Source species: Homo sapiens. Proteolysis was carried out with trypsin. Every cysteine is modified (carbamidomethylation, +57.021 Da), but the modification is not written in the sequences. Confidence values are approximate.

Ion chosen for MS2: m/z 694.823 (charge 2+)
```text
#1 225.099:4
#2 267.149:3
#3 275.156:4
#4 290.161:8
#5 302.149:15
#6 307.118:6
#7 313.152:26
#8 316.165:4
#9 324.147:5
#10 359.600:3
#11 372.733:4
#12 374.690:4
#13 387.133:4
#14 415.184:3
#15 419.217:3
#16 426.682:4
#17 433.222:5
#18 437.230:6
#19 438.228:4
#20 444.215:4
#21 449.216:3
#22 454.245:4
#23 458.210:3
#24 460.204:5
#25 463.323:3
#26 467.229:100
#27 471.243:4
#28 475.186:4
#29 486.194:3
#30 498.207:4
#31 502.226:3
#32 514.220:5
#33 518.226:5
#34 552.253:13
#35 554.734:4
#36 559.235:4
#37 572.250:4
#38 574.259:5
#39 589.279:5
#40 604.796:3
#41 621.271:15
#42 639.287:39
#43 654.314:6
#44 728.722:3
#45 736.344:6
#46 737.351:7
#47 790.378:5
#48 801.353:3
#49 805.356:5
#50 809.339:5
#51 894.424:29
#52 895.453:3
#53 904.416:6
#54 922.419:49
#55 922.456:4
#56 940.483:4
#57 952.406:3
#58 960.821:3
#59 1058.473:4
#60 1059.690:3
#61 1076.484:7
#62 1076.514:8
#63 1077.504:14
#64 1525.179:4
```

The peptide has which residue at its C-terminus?
The residue is phenylalanine (F).

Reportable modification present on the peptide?
None.

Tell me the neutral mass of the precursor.
Computed: 1387.631 Da. Method: (m/z − 1.00728) × 2.

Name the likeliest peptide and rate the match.
#1 HWLDSPWPGFF (confident, 99%)

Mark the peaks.
302.149 → int(PGF)
313.152 → y2
324.147 → b2
419.217 → b3-H2O
437.230 → b3
449.216 → y4-H2O
467.229 → y4
486.194 → int(DSPW)
502.226 → int(WLDS)
552.253 → b4
621.271 → b5-H2O
639.287 → b5
736.344 → b6
894.424 → a7
904.416 → b7-H2O
922.419 → b7
952.406 → y8
1058.473 → b9-H2O
1076.484 → b9

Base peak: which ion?
Ion: y4. m/z: 467.229. Corresponds to the last 4 residues (PGFF), charge 1+.

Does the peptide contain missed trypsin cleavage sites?
Missed cleavages: none.

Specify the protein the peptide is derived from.
2-oxoglutarate dehydrogenase-like, mitochondrial (OGDHL, Q9ULD0), residues 570 to 580; the same sequence is also encoded elsewhere (other genes: 1).

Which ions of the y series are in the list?
y2, y4 and y8.